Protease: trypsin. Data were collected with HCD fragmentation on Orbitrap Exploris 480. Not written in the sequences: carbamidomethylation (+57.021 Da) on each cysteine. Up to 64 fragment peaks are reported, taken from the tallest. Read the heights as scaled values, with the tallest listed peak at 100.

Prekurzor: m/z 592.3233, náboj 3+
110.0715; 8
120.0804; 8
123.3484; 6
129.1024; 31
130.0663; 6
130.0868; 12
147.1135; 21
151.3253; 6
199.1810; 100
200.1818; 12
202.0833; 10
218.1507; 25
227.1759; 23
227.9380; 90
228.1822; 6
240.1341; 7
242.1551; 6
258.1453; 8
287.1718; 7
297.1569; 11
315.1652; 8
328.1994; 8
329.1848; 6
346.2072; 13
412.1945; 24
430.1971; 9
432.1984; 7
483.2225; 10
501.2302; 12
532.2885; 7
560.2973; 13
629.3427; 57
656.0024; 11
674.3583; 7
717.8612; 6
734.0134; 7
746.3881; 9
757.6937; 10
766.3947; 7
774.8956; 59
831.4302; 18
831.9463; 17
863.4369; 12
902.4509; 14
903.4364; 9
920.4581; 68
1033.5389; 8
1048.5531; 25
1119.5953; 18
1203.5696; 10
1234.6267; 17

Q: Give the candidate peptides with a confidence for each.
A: IIGGSLDAKGSFPWQAK [near certain]

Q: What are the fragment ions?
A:
147.1135,y1
218.1507,y2
346.2072,y3
532.2885,y4
629.3427,y5
863.4369,y7
920.4581,y8
1048.5531,y9
1119.5953,y10
560.2973,y10²⁺
1234.6267,y11
674.3583,y12²⁺
717.8612,y13²⁺
746.3881,y14²⁺
774.8956,y15²⁺
831.4302,y16²⁺
227.1759,b2
129.1024,y1-H2O
130.0868,y1-NH3
328.1994,y3-H2O
329.1848,y3-NH3
902.4509,y8-H2O
903.4364,y8-NH3
766.3947,y15-NH3²⁺
199.1810,a2
202.0833,int. GGS
240.1341,int. GSL-H2O
258.1453,int. GSL
315.1652,int. DAK
120.0804,Imm-F
200.1818,a2 M+1

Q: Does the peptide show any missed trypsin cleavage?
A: No cut occurred after K9, so the count is 1.

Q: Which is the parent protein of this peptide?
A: Haptoglobin (Hp, A0A0A7HRP8, Heterocephalus glaber), residues 103 to 119; number of other genes with the same peptide: 1.

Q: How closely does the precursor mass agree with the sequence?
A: Referenced to the computed m/z of 592.3211, the error is +3.8 ppm.